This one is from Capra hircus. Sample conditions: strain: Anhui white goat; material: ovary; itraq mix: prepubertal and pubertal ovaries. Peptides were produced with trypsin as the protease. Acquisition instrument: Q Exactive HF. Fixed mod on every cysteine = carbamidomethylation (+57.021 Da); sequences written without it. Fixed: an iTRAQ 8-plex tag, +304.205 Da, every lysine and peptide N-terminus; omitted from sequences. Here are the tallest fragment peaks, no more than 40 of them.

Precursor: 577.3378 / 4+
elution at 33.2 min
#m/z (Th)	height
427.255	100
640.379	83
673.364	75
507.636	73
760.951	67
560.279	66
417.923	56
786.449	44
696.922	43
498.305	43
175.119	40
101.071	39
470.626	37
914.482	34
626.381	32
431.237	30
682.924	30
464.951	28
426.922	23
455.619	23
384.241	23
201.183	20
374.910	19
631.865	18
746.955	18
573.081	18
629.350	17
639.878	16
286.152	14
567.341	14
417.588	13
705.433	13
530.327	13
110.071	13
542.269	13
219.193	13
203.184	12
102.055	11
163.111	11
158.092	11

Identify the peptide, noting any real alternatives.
{"RKQEELQLLEQQR": 0.99}

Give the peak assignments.
- immonium Q, 101.07
- immonium E, 102.06
- y1-NH3, 158.09
- y1, 175.12
- y2-NH3, 286.15
- b4(3+), 384.24
- b5(3+), 427.26
- y3, 431.24
- b6(3+), 464.95
- b7(3+), 507.64
- y4-H2O, 542.27
- y4, 560.28
- b4-NH3(2+), 567.34
- p-NH3(4+), 573.08
- b5-NH3(2+), 631.87
- b5(2+), 640.38
- y5, 673.36
- b6(2+), 696.92
- b7(2+), 760.95
- y6, 786.45

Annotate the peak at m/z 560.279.
The peak at m/z 560.279 is y4: the last 4 residues (EQQR), charge 1+.

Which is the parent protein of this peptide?
Plectin (PLEC, A0A452FMX3), residues 2173 to 2185.

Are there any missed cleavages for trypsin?
Number missed: 2, directly after R1 and K2.

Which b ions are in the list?
b4, b5, b6 and b7.